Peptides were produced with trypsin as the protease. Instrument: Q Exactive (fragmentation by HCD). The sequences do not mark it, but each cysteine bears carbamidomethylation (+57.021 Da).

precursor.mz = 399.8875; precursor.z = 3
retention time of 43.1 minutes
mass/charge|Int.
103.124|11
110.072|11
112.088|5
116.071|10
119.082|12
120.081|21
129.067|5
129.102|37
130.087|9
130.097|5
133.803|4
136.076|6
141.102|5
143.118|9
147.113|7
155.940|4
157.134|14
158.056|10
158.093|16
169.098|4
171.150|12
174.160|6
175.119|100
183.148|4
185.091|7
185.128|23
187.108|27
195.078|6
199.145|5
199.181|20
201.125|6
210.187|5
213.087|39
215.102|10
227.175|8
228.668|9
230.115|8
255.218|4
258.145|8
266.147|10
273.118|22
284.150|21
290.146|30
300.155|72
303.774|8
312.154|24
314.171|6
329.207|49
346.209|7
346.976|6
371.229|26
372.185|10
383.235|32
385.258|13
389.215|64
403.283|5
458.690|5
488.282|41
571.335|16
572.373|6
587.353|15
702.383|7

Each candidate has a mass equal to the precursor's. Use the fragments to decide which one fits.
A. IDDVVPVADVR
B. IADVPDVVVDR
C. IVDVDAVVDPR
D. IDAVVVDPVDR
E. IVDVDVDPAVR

B, which is IADVPDVVVDR. b and y ion matches: 2 for A, 8 for B, 1 for C, 4 for D and 1 for E.

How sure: 99%
Annotated peaks: 112.088 (imm(R-NH3)), 157.134 (a2), 158.093 (y1-NH3), 171.150 (internal-VV-CO), 175.119 (y1), 185.091 (internal-PD-CO), 185.128 (b2), 187.108 (internal-DV-CO), 199.145 (internal-VV), 213.087 (internal-PD), 215.102 (internal-DV), 273.118 (y2-NH3), 290.146 (y2), 300.155 (b3), 312.154 (internal-DVP), 314.171 (internal-DVV), 372.185 (y3-NH3), 389.215 (y3), 488.282 (y4), 587.353 (y5), 702.383 (y6)